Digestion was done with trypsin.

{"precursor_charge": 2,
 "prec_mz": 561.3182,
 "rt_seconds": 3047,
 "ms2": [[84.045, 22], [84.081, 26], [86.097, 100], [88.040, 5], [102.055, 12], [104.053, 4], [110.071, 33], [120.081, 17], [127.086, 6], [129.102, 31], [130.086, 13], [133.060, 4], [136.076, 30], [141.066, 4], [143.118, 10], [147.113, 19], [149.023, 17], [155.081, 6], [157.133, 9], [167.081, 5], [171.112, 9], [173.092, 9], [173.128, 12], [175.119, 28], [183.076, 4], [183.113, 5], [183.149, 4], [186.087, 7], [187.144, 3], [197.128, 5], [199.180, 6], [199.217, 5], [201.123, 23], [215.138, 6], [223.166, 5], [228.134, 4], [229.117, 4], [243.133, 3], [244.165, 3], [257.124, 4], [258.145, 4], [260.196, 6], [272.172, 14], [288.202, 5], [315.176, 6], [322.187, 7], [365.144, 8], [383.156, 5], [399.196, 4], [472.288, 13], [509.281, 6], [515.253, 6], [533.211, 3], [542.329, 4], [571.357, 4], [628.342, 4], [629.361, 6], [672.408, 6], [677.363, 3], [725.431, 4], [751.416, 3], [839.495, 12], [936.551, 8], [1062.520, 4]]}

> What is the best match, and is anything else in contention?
{"ANPPLSPANIK": "99%"}

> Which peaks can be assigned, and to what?
imm(K-NH3) 84.081, imm(L/I) 86.097, y1-H2O 129.102, y1-NH3 130.086, y1 147.113, b2 186.087, y2 260.196, y5 542.329, y6 629.361, b7 677.363, y8 839.495, y9 936.551

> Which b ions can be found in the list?
b2 and b7.

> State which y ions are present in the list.
y1, y2, y5, y6, y8 and y9.